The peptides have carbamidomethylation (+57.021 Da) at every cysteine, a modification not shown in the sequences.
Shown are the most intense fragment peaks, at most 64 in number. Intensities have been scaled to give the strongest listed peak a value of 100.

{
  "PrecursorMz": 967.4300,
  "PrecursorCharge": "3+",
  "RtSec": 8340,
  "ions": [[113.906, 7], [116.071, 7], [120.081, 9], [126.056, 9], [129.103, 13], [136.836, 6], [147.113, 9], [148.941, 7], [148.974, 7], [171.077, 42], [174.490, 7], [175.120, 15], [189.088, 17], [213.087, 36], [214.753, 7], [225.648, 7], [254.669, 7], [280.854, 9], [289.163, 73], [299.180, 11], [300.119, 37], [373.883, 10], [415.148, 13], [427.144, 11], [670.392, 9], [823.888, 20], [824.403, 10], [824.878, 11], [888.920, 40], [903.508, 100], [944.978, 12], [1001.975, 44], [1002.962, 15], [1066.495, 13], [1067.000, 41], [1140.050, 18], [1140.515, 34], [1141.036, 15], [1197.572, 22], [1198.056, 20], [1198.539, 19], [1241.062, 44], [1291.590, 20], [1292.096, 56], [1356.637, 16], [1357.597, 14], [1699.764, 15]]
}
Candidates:
- STETSDFENIESPLNERDSSASVDNR selected as M+1: 0.85
- other: 0.15
Mods: none
Theoretical neutral mass: 2898.2751 Da
Intensity explained: 46%
Bonds covered: 9 of 25
Protein: Ubiquitin carboxyl-terminal hydrolase 47 (USP47, Q96K76)
Taxon: Homo sapiens
Precursor neutral mass: 2899.268 Da (M+1 peak)
Ions assigned: {"y1": 175.120, "y2": 289.163, "y15++": 823.888, "y18++": 1001.975, "y19++": 1066.495, "y20++": 1140.050, "y22++": 1241.062, "y23++": 1291.590, "b2": 189.088, "b2-H2O": 171.077, "b3-H2O": 300.119, "immonium F": 120.081, "y19++ M+1": 1067.000, "y23++ M+1": 1292.096}

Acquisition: The origin of the sample is Homo sapiens. Sample details: strain: HEK293T; material: cells; method: Q Exactive, data-dependent MS/MS. Proteins were digested with trypsin. Fragmentation was carried out by HCD.